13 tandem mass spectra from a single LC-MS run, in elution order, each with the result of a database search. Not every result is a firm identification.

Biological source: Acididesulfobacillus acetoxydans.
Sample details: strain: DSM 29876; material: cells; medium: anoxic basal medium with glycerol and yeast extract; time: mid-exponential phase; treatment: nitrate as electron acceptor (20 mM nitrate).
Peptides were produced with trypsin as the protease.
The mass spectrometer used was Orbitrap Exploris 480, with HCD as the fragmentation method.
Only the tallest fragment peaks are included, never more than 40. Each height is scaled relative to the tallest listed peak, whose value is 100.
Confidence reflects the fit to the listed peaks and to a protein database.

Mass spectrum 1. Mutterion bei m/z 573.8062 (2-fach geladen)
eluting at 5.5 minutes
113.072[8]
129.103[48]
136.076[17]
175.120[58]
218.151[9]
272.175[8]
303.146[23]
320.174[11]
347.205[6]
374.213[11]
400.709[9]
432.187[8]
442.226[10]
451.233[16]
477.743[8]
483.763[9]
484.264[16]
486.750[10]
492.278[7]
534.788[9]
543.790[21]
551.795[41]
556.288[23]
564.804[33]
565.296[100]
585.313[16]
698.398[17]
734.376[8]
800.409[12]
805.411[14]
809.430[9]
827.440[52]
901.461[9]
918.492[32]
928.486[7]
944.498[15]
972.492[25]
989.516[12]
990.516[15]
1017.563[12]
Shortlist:
#1 YRELTHTAR [0.90]
Explained peaks: {"p-NH3^2+": 565.30, "y1": 175.12, "y7": 827.44, "p-H2O^2+": 564.80, "b8": 972.49, "b2-NH3": 303.15, "y6": 698.40, "imm(Y)": 136.08, "y5": 585.31, "b7^2+": 451.23, "y4": 484.26, "a8": 944.50, "b6": 800.41, "b2": 320.17, "b7-H2O^2+": 442.23, "b8^2+": 486.75, "b6^2+": 400.71, "y7-H2O": 809.43, "y8-NH3^2+": 483.76, "b7": 901.46, "b3-NH3": 432.19, "b8-H2O^2+": 477.74, "y8^2+": 492.28, "y3": 347.21}

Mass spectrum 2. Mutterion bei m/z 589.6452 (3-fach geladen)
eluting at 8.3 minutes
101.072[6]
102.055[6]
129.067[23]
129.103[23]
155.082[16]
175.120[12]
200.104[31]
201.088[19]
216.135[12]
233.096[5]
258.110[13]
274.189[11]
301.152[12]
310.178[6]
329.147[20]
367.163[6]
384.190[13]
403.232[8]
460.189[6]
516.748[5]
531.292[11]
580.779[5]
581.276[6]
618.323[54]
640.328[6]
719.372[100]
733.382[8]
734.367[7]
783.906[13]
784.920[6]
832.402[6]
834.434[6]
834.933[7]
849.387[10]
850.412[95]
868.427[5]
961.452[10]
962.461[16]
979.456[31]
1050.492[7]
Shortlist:
#1 VTTSVTHPDQEQLRR [0.90]
Explained peaks: {"y13^2+": 783.91, "y1": 175.12, "y12^2+": 733.38, "y14^2+ M+1": 834.93, "imm(Q)": 101.07, "y10^2+": 640.33, "y14^2+": 834.43, "imm(E)": 102.06}
Probably co-isolated: AGAEMTSQEVR (2+), giving b2 129.07, b3 200.10, y2 274.19, b4 329.15, y3 403.23, b5 460.19, y4 531.29, y5 618.32, y6 719.37, y7 850.41, y8 979.46, y9 1050.49

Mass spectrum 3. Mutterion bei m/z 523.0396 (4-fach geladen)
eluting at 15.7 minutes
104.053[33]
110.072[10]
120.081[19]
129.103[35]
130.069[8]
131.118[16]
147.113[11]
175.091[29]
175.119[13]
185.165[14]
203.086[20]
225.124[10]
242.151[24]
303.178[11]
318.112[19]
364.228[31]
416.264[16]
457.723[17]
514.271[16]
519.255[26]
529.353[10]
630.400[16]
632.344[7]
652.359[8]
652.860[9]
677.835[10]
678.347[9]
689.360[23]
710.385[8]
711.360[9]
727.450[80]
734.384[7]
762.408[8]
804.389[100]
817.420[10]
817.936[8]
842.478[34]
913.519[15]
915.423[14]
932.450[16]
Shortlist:
#1 IDKVVLSHGHYDHTGGLLK [0.60]
#2 another sequence or form [0.40]
Explained peaks: {"y1-H2O": 129.10, "y1": 147.11, "y15^2+": 817.42, "imm(H)": 110.07, "y13^2+": 711.36}
Probably co-isolated: MADPTIIQR (2+), giving y1 175.12, b2 203.09, y2 303.18, b3 318.11, y3 416.26, y6 727.45, y7 842.48

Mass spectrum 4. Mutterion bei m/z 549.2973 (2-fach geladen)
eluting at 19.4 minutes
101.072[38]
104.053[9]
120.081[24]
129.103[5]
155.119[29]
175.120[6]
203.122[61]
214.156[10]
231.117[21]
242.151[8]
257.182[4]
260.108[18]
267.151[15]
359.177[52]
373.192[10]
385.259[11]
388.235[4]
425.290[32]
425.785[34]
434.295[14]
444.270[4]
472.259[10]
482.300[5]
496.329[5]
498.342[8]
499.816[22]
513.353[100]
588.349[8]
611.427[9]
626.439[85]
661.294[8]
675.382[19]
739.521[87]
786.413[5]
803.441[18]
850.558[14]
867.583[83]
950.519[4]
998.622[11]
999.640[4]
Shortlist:
#1 FFQSSLAAAR [0.90]
Explained peaks: {"imm(Q)": 101.07, "imm(F)": 120.08, "y7": 675.38, "y8": 803.44, "a2": 267.15, "y6": 588.35, "y1": 175.12, "y8-NH3": 786.41, "y4": 388.24, "y9": 950.52}
Probably co-isolated: VMQILPIRK (2+), giving b2 231.12, b3 359.18, b4 472.26, y4 513.35, y5 626.44, y6 739.52, y7 867.58, y8 998.62

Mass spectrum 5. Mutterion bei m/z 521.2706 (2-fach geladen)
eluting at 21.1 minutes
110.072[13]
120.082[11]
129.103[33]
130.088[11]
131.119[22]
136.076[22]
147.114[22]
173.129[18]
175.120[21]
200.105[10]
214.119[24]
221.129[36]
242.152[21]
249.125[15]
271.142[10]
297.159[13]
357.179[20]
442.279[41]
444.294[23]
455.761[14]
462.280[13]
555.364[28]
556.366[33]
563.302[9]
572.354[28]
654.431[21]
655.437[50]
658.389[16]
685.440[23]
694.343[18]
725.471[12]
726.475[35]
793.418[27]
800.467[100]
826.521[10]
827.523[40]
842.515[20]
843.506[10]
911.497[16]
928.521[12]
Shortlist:
#1 TFVMISTDK [0.99]
Explained peaks: {"a2": 221.13, "y1-H2O": 129.10, "y7": 793.42, "y1": 147.11, "y6": 694.34, "b2": 249.13, "y1-NH3": 130.09, "imm(F)": 120.08, "y5": 563.30}
Probably co-isolated: VNTAVLPLGR (2+), giving y1 175.12, b2 214.12, y4 442.28, y5 555.36, y6 654.43, y7 725.47, y8 826.52

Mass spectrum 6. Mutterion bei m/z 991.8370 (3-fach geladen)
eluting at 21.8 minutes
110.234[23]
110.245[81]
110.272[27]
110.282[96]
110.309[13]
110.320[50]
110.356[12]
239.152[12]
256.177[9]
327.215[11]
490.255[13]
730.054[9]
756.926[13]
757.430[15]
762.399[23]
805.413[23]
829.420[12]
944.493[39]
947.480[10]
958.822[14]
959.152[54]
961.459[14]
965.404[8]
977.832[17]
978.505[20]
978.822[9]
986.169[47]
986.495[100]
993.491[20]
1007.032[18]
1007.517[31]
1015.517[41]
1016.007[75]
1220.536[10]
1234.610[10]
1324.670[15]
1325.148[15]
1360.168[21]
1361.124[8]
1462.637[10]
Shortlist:
#1 VRAPYKGGDLWLRPGSGSDRDEAPSTSV [0.90]
Explained peaks: {"p-NH3^3+ M+1": 986.50, "p-NH3^3+": 986.17, "y19^2+": 1015.52, "b9": 944.49, "b19^2+": 1007.03, "b13^2+ M+1": 757.43, "y9": 961.46, "b13^2+": 756.93, "y5": 490.26, "b2-NH3": 239.15, "b3": 327.22, "y12": 1220.54, "b2": 256.18}

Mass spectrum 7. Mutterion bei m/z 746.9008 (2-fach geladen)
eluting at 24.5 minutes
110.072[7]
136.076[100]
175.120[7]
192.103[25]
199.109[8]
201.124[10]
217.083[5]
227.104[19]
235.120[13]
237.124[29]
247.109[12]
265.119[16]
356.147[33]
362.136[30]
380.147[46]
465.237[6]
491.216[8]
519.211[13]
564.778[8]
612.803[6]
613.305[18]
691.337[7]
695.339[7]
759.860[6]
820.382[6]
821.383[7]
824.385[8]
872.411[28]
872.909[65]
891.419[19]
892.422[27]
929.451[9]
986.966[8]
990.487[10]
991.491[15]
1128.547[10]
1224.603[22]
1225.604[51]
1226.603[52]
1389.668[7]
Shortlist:
#1 FLESPQGQQIFAK [0.60]
#2 another sequence or form [0.40]
Explained peaks: {"y2-NH3": 201.12, "b10": 1128.55}
Probably co-isolated: YTDLPEEYPHVAEFHTMR (3+), giving y1 175.12, b2 265.12, b3 380.15, y5 691.34, y6 820.38, y7 891.42, y8 990.49

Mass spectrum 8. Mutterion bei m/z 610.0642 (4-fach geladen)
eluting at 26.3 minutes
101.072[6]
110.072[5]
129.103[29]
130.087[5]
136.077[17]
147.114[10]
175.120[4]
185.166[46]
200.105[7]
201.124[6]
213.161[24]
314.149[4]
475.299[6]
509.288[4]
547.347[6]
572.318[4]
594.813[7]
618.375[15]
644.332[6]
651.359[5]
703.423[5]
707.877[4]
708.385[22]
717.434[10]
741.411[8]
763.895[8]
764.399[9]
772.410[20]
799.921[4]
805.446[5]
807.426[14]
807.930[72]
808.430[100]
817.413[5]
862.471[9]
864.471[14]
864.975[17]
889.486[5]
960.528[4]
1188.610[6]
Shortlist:
#1 LKEESFSHDLQYADGVAMLKR [0.90]
Explained peaks: {"imm(Y)": 136.08, "y5": 618.38, "y6": 717.43, "y4": 547.35, "imm(Q)": 101.07, "imm(H)": 110.07, "y8": 889.49, "y1": 175.12, "y9": 960.53, "y14-H2O^2+": 799.92}

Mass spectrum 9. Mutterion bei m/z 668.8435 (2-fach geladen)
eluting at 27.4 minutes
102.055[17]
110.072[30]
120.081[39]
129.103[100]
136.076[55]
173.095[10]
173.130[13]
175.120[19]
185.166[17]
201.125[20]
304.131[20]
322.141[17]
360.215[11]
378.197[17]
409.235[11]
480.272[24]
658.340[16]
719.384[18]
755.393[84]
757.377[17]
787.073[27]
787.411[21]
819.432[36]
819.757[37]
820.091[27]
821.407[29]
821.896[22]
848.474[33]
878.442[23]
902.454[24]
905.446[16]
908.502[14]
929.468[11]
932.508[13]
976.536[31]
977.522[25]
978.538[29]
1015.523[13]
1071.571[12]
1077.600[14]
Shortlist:
#1 GTYIFPPAPSMR [0.90]
Explained peaks: {"y7": 755.39, "imm(Y)": 136.08, "imm(F)": 120.08, "y8": 902.45, "b3-H2O": 304.13, "y1": 175.12, "b3": 322.14, "y7^2+": 378.20, "y6": 658.34, "y9": 1015.52}

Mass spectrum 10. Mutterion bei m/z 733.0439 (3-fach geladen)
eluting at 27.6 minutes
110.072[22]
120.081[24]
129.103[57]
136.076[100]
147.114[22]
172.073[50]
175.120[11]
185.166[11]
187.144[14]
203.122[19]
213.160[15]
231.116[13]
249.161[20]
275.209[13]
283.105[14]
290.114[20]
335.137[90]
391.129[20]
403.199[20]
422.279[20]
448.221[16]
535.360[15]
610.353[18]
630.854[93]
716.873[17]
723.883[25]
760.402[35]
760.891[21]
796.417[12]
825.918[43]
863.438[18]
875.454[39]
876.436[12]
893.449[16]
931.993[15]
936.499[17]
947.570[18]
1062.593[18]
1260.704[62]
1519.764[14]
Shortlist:
#1 GNYIVMSGDPTDNNALLFKK [0.99]
Explained peaks: {"imm(Y)": 136.08, "y11^2+": 630.85, "b3": 335.14, "y11": 1260.70, "y1-H2O": 129.10, "b2": 172.07, "y15^2+": 825.92, "y16^2+": 875.45, "y14^2+": 760.40, "imm(F)": 120.08, "y1": 147.11, "int(MSGD)": 391.13, "y3": 422.28, "int(VM-CO)": 203.12, "y9": 1062.59, "y8": 947.57, "y13^2+": 716.87, "b4": 448.22, "int(IV)": 213.16, "y4": 535.36, "y17^2+": 931.99, "y14": 1519.76, "int(VM)": 231.12, "y2": 275.21, "int(IV-CO)": 185.17}

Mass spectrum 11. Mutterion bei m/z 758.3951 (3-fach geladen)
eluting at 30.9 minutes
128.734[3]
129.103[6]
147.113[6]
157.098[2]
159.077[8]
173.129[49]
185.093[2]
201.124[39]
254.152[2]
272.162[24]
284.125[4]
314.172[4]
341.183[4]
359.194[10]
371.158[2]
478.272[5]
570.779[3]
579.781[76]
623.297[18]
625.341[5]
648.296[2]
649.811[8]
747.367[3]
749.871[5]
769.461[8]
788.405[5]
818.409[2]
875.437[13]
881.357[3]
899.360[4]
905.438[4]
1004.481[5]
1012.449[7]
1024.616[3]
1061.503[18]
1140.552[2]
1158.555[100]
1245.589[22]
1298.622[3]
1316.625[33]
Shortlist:
#1 AQKEEAGQALSAALSAVSAGEER [0.60]
#2 another sequence or form [0.40]
Explained peaks: {"y9": 905.44, "y7": 747.37, "y6": 648.30, "y8": 818.41}
Probably co-isolated: SIASPGESYFSMIK (2+), giving y1 147.11, b2 201.12, b3 272.16, b4 359.19, y4 478.27, y5 625.34, y6 788.41, y7 875.44, y8 1004.48, y9 1061.50, y10 1158.56, y11 1245.59, y12 1316.63

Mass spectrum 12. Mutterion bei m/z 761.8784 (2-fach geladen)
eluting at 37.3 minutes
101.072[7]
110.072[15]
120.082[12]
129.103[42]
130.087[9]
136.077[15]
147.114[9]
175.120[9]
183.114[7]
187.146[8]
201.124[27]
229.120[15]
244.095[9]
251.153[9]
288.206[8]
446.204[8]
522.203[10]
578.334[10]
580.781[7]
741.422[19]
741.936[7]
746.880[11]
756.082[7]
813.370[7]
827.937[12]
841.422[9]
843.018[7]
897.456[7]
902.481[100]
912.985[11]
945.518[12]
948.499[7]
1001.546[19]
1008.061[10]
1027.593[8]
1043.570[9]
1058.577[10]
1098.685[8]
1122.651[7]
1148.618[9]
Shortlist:
#1 AGDMFVPEVLMSAR [0.90]
Explained peaks: {"y8": 902.48, "y9": 1001.55, "imm(F)": 120.08, "b5": 522.20, "y10": 1148.62, "b3": 244.10, "y1": 175.12, "a2": 101.07}

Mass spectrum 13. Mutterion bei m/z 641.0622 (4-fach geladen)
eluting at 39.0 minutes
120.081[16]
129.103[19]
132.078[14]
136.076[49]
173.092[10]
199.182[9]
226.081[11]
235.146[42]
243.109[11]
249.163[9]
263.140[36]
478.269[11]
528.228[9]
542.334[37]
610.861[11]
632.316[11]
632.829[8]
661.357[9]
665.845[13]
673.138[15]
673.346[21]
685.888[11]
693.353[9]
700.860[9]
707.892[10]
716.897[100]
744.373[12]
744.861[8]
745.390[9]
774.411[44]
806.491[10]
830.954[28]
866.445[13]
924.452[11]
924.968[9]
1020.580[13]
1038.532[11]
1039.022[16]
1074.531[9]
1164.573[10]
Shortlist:
#1 NQTAAGTADIMSHVFESYFSKTR [0.90]
Explained peaks: {"imm(Y)": 136.08, "imm(F)": 120.08, "y14^2+": 866.45, "y12^2+": 744.37, "y10^2+": 632.32, "b2-NH3": 226.08, "b2": 243.11, "y9": 1164.57, "y11^2+": 700.86}